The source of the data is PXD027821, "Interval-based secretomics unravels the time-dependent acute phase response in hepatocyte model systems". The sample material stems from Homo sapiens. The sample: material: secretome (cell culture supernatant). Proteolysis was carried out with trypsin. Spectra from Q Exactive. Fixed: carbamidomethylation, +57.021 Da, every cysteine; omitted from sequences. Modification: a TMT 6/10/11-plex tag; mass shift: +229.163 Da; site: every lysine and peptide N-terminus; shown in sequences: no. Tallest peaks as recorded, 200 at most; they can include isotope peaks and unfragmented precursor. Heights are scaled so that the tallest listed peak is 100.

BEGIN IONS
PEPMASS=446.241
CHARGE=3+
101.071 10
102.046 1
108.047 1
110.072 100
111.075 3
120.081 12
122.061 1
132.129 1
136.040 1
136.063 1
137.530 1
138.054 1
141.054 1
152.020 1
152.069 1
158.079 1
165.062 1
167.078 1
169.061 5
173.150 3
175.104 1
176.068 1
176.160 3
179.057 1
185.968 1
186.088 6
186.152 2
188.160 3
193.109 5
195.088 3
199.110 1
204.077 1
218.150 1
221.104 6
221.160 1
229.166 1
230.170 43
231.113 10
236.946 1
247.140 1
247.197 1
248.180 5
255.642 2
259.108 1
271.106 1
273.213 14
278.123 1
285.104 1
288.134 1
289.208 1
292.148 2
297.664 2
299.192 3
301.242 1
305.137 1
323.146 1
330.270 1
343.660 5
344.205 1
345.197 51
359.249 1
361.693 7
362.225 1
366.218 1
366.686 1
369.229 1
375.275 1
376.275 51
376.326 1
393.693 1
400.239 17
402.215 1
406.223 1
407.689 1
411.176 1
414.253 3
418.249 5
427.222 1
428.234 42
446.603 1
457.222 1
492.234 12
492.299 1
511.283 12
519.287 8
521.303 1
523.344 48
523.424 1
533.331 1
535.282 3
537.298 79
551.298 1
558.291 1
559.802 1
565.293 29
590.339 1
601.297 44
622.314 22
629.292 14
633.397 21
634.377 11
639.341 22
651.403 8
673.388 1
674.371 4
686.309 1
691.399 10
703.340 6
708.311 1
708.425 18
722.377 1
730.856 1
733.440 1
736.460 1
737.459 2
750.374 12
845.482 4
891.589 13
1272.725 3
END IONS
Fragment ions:
- y1, 376.28
- y2, 523.34
- y3, 651.40
- y4, 708.43
- y5, 845.48
- b1, 345.20
- b2, 492.23
- b3, 629.29
- b4, 686.31
- b4++, 343.66
- b5++, 407.69
- y1-NH3, 359.25
- y3-H2O, 633.40
- y3-NH3, 634.38
- y4-NH3, 691.40
- b2-CH4SO, 428.23
- b3-CH4SO, 565.29
- b4-CH4SO, 622.31
- b5-CH4SO, 750.37
- a3, 601.30
- internal GQ, 186.09
- internal HG, 195.09
- internal HGQ, 323.15
- immonium Q, 101.07
- immonium H, 110.07
- immonium F, 120.08
- tag ion, 230.17
- immonium H isotope, 111.08
Ranking: {"DM(ox)HGQFK": 0.99}
PTMs: oxidation on M2
Elemental formula: C53[13C]8H95N13[15N]2O16S
Theoretical neutral mass: 1335.7011 Da
Matched intensity: 66%
Cleavages seen: 6 of 6
Protein match: Protein transport protein Sec23A (SEC23A, Q15436)